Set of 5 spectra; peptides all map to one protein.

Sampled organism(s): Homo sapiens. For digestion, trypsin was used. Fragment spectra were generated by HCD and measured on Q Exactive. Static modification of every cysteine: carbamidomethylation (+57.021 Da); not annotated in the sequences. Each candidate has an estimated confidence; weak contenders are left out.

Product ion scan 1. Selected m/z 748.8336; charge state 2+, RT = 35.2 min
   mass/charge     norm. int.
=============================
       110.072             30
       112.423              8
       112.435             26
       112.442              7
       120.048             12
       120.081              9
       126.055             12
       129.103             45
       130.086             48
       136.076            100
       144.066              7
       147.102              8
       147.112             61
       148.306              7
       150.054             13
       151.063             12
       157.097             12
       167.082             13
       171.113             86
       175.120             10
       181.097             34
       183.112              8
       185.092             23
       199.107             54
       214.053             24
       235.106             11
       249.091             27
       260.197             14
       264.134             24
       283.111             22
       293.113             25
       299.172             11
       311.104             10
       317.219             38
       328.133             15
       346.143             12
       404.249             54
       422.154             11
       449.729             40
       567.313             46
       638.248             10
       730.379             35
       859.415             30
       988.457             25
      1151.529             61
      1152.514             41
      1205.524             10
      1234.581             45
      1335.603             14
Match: PTM(+15.99)YEEYYSGLK (confidence 99%)
Marked peaks:
129.103: y1-H2O
130.086: y1-NH3
136.076: Y immonium
147.112: y1
171.113: a2
181.097: b2-H2O
199.107: b2
249.091: internal TM(+15.99)
260.197: y2
283.111: internal M(+15.99)Y-CO
293.113: internal YE
311.104: internal M(+15.99)Y
317.219: y3
328.133: b3-H2O
346.143: b3
404.249: y4
422.154: internal YEE
567.313: y5
638.248: b5
730.379: y6
859.415: y7
988.457: y8
1151.529: y9
1335.603: y11-CH4SO

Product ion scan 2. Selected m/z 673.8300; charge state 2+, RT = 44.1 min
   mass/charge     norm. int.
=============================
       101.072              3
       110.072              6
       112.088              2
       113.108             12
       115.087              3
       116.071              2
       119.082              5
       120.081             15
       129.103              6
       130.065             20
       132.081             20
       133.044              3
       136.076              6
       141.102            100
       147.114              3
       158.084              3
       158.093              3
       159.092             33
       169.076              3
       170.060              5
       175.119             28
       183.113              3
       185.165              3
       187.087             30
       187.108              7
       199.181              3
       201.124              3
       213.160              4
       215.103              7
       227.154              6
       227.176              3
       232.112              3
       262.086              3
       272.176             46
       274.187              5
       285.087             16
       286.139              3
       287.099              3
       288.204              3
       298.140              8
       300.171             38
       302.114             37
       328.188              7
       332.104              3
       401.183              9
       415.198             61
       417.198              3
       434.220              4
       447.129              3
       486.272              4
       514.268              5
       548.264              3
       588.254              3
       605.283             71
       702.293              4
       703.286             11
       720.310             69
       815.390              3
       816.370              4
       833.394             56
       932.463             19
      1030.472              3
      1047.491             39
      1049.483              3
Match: LWDVLN(+0.98)GNCVR (confidence 99%)
Marked peaks:
112.088: R-NH3 immonium
133.044: C(cam) immonium
158.093: y1-NH3
159.092: W immonium
175.119: y1
185.165: internal VL-CO
187.108: internal DV-CO
213.160: internal VL
215.103: internal DV
272.176: a2
274.187: y2
286.139: internal LN(+0.98)G
287.099: internal N(+0.98)GN
300.171: b2
302.114: internal WD
328.188: internal DVL
332.104: internal GNC
401.183: internal WDV
415.198: b3
417.198: y7^2
434.220: y3
447.129: internal N(+0.98)GNC
486.272: a4
514.268: b4
548.264: y4
588.254: y5-NH3
605.283: y5
703.286: y6-NH3
720.310: y6
816.370: y7-NH3
833.394: y7
932.463: y8
1030.472: y9-NH3
1047.491: y9

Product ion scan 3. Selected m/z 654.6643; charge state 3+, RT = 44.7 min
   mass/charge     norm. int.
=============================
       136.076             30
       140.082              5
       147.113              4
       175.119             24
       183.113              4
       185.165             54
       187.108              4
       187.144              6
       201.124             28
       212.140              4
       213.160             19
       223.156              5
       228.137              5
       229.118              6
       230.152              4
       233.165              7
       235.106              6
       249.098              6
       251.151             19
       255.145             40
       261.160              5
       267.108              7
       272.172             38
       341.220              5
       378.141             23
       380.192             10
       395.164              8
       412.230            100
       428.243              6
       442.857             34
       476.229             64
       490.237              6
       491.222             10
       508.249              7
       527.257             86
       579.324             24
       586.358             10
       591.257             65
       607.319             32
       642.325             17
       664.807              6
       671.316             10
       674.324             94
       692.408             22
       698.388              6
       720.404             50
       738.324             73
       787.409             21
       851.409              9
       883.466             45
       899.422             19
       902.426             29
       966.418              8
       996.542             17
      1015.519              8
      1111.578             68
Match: IVQEHLYIDIFDGM(+15.99)PR (confidence 99%)
Marked peaks:
136.076: Y immonium
175.119: y1
185.165: a2
201.124: internal ID-CO
213.160: b2
223.156: internal HL-CO
229.118: internal ID
233.165: internal IF-CO
249.098: internal EH-H2O
251.151: internal HL
255.145: y2-NH3
261.160: internal IF
267.108: internal EH
272.172: y2
341.220: b3
380.192: internal EHL
412.230: y4-CH4SO
476.229: y4
508.249: internal QEHL
527.257: y5-CH4SO
579.324: a5
591.257: y5
607.319: b5
674.324: y6-CH4SO
692.408: a6
720.404: b6
738.324: y6
787.409: y7-CH4SO
851.409: y7
883.466: b7
996.542: b8
1015.519: y9-CH4SO
1111.578: b9

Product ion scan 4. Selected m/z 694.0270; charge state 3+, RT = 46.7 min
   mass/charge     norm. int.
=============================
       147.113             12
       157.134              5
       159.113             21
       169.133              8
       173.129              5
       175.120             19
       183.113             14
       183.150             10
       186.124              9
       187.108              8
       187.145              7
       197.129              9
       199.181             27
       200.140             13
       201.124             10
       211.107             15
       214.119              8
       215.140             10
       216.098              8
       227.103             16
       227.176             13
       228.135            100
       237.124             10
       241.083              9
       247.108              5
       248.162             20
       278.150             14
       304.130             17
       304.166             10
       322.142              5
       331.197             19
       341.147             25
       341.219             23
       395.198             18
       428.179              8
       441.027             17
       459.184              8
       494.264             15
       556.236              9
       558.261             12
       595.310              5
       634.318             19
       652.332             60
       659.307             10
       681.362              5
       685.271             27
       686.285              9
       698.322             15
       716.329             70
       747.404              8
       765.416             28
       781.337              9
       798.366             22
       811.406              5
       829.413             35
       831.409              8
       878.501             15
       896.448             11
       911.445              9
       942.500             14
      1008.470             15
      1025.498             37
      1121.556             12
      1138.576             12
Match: INLPENSQELLLGTYM(+15.99)TK (confidence 99%)
Marked peaks:
147.113: y1
199.181: internal LL-CO
200.140: a2
211.107: b2-NH3
216.098: internal SQ
227.103: internal PE
227.176: internal LL
228.135: b2
248.162: y2
304.130: internal GTY-H2O
322.142: internal GTY
331.197: y3-CH4SO
341.147: internal PEN
341.219: b3
395.198: y3
428.179: internal PENS
459.184: internal ENSQ
494.264: y4-CH4SO
556.236: internal PENSQ
558.261: y4
595.310: y5-CH4SO
652.332: y6-CH4SO
659.307: y5
681.362: b6
698.322: y6-H2O
716.329: y6
765.416: y7-CH4SO
811.406: y7-H2O
829.413: y7
878.501: y8-CH4SO
896.448: b8
942.500: y8
1008.470: b9-NH3
1025.498: b9
1121.556: b10-NH3
1138.576: b10

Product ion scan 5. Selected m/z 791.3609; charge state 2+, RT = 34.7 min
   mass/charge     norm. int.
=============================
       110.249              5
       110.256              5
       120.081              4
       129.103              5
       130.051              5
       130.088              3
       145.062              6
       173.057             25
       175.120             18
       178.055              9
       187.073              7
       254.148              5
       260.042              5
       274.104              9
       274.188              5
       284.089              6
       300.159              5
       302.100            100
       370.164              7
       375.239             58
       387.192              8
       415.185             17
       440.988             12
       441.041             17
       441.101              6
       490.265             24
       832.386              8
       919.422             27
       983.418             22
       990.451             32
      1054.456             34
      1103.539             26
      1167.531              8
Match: DGEILASGSM(+15.99)DN(+0.98)TVR (confidence 98%)
Marked peaks:
145.062: a2
173.057: b2
175.120: y1
187.073: internal GE
274.104: a3
274.188: y2
284.089: b3-H2O
300.159: internal GEI
302.100: b3
375.239: y3
387.192: a4
415.185: b4
490.265: y4
832.386: y8-CH4SO
919.422: y9-CH4SO
983.418: y9
990.451: y10-CH4SO
1054.456: y10
1103.539: y11-CH4SO
1167.531: y11

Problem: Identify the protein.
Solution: Transcription initiation factor TFIID subunit 5 (TAF5, Q15542).

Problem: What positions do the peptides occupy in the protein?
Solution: PTMYEEYYSGLK (211-222), IVQEHLYIDIFDGMPR (332-347), LWDVLNGNCVR (653-663), DGEILASGSMDNTVR (722-736), INLPENSQELLLGTYMTK (759-776).

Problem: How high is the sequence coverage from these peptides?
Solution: A total of 72 of 800 residues (9%).